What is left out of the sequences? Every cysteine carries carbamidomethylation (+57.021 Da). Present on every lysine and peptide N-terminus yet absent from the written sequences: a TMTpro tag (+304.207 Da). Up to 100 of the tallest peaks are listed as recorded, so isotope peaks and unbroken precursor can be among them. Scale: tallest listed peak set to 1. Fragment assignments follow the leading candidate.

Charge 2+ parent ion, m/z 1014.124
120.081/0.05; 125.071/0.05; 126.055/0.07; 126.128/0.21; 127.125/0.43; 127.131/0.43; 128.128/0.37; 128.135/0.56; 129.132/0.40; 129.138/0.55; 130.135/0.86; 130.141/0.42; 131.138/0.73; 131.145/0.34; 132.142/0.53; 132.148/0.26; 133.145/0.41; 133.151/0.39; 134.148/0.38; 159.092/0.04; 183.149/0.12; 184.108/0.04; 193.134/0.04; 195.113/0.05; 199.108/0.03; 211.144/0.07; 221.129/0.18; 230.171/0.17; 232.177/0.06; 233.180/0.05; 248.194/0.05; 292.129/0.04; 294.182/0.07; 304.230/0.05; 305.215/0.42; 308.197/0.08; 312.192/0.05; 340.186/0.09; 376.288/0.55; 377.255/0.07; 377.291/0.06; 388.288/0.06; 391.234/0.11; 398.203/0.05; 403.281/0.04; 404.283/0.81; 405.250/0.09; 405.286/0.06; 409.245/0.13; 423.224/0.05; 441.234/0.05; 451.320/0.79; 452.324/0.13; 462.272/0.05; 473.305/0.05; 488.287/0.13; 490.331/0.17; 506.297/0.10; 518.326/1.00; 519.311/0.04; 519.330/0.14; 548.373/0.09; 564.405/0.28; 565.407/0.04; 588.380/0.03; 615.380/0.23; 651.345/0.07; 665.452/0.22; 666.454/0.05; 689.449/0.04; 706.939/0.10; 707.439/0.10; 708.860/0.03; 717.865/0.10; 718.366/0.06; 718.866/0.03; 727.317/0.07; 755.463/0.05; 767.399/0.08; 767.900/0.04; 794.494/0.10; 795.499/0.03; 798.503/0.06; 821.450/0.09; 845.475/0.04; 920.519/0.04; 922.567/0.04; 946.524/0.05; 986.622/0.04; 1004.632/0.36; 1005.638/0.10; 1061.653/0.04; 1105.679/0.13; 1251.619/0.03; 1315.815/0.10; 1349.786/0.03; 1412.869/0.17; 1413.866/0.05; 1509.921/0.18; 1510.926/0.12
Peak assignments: 126.128 reporter ion; 127.125 reporter ion; 127.131 reporter ion; 128.128 reporter ion; 128.135 reporter ion; 129.132 reporter ion; 129.138 reporter ion; 130.135 reporter ion; 130.141 reporter ion; 131.138 reporter ion; 131.145 reporter ion; 132.142 reporter ion; 132.148 reporter ion; 133.145 reporter ion; 133.151 reporter ion; 134.148 reporter ion; 183.149 internal-PI-CO; 195.113 internal-PP; 199.108 internal-TP; 211.144 internal-PI; 294.182 internal-PIT-H2O; 305.215 tag ion; 308.197 internal-PPI; 312.192 internal-PIT; 340.186 internal-PLE; 376.288 a1; 377.291 a1 M+1; 404.283 b1; 405.250 internal-PPPI; 405.286 b1 M+1; 409.245 internal-PPIT; 441.234 internal-TPLE; 451.320 y1; 452.324 y1 M+1; 490.331 a2; 506.297 internal-PPPIT; 518.326 b2; 519.330 b2 M+1; 564.405 y2; 565.407 y2 M+1; 615.380 b3; 665.452 y3; 666.454 y3 M+1; 706.939 y10^2; 707.439 y10^2 M+1; 755.463 y11^2; 794.494 y4; 795.499 y4 M+1; 922.567 b6; 986.622 y6-H2O; 1004.632 y6; 1005.638 y6 M+1; 1105.679 y7; 1315.815 y9; 1412.869 y10; 1413.866 y10 M+1; 1509.921 y11; 1510.926 y11 M+1
ID: VNPPPITPLETIK - near certain
Theoretical neutral mass: 2026.2324 Da
Matched intensity: 85%
From protein: Early growth response protein 3 (Egr3, P43301)
Residues: 220-232
Observed mass: 2026.233 Da
Order not fixed by the main ion series: P5-I6, P8-L9
Another precursor seems to contribute: VSCLGVTDDGM[+15.9949]AVATGSWDSFLK, 3+, precursor 1014.19. Ions: 651.345 b3; 798.503 y4; 821.450 b5; 920.519 b6; 1251.619 b9

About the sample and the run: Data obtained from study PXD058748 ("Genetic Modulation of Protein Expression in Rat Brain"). Organism: Rattus norvegicus. The sample: material: whole brain. The proteins underwent trypsin digestion. MS instrument: Orbitrap Fusion | fragmentation: HCD.